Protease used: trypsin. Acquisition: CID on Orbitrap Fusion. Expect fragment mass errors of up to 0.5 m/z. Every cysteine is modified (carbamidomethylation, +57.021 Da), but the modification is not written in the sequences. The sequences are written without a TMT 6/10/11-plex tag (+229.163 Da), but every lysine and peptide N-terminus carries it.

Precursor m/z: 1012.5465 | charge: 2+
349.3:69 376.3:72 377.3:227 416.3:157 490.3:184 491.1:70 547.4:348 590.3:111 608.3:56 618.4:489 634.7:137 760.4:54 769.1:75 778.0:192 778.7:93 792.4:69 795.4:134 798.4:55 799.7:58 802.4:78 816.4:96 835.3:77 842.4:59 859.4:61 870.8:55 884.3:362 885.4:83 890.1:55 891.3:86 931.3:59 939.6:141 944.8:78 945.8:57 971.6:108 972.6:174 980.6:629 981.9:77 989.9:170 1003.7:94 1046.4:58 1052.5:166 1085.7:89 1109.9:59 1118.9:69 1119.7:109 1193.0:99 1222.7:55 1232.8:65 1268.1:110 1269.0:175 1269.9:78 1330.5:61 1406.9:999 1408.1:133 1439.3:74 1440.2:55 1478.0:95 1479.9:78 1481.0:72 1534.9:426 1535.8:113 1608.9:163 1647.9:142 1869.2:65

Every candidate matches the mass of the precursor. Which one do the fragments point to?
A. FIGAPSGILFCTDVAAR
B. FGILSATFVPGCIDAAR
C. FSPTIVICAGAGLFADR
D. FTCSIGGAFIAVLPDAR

Option A: FIGAPSGILFCTDVAAR.

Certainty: near certain
Explained peaks: 1406.9 is y13, 618.4 is b4, 1534.9 is y15, 547.4 is b3, 377.3 is b1, 490.3 is b2, 972.6 is b8, 1052.5 is y9, 1608.9 is b13, 416.3 is y4, 1647.9 is y16, 939.6 is y8, 1408.1 is y13 13C, 1535.8 is y15 13C, 590.3 is a4, 1478.0 is y14, 1003.7 is p-H2O^2, 1085.7 is b9, 802.4 is b6, 491.1 is b2 13C, 349.3 is a1, 792.4 is y7, 1232.8 is b10, 1222.7 is y11